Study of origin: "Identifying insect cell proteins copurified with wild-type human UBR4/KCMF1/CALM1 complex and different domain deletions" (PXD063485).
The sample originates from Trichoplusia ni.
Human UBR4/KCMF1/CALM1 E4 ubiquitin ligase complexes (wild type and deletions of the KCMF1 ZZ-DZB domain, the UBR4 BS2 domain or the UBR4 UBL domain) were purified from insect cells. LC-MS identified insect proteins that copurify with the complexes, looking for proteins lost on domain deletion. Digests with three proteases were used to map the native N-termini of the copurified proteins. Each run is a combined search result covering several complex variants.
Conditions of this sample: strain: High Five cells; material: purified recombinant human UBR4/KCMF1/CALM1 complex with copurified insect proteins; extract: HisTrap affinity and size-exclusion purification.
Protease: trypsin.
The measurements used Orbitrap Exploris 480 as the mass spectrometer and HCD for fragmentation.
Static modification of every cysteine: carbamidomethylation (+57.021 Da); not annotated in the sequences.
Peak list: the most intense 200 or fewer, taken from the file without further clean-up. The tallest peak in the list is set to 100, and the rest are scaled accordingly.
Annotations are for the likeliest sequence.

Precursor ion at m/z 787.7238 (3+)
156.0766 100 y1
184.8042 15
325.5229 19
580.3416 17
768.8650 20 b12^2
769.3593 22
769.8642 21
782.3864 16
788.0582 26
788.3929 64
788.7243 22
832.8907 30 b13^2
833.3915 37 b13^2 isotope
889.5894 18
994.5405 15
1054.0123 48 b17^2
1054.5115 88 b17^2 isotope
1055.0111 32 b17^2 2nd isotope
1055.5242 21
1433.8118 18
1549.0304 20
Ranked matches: {"TRDNEELMRLYDQLISEVH": 0.60, "none of these": 0.40}
Neutral mass: 2360.150 Da